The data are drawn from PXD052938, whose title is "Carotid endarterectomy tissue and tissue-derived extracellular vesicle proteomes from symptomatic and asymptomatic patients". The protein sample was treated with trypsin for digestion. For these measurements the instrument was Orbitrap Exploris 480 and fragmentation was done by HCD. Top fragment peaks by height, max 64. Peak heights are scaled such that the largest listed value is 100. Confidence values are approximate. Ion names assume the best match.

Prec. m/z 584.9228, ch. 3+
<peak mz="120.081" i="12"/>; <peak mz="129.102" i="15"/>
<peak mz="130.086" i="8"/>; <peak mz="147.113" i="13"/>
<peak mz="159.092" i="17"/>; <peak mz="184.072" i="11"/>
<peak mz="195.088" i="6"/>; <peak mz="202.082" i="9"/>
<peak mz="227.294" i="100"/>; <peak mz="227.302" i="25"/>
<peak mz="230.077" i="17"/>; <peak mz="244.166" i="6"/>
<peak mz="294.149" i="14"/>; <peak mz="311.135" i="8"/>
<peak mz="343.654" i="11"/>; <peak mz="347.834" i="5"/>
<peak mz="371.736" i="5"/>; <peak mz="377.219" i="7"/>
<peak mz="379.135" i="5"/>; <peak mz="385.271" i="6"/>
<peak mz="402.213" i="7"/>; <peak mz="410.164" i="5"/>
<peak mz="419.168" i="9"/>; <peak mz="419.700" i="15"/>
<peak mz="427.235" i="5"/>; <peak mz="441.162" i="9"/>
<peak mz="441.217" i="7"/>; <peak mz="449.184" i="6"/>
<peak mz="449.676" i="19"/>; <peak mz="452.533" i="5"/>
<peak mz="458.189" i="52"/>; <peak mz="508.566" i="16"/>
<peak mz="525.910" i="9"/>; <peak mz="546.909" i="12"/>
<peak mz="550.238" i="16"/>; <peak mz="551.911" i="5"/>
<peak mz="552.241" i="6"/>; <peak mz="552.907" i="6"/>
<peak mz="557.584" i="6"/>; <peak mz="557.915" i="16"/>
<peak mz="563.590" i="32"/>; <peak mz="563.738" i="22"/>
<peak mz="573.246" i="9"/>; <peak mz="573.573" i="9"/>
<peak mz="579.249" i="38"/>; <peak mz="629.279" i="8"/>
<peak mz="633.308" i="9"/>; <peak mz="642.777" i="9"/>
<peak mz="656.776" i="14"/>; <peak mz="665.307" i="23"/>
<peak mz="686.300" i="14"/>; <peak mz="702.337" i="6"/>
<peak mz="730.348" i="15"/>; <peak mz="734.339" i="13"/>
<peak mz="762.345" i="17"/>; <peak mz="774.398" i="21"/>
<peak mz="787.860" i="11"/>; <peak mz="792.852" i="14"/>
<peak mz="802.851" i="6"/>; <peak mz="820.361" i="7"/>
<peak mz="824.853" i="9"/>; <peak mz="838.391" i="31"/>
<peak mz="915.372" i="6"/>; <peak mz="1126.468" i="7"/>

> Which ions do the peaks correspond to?
120.081 F immonium; 129.102 y1-H2O; 130.086 y1-NH3; 147.113 y1; 159.092 W immonium; 202.082 a2; 230.077 b2; 294.149 y2; 377.219 y3-CH4SO; 419.700 y6(2+); 441.217 y3; 449.184 b8-H2O(2+); 449.676 b8-NH3(2+); 458.189 b8(2+); 508.566 y12(3+); 546.909 y13(3+); 563.590 p-CH4SO(3+); 563.738 b10(2+); 579.249 p-NH3(3+); 633.308 y10-CH4SO(2+); 656.776 b11(2+); 665.307 y10(2+); 730.348 y12-CH4SO(2+); 762.345 y12(2+); 774.398 y6-CH4SO; 838.391 y6; 915.372 b8; 1126.468 b10

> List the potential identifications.
NDGHYRGDPNWFM(+15.99)K, very strong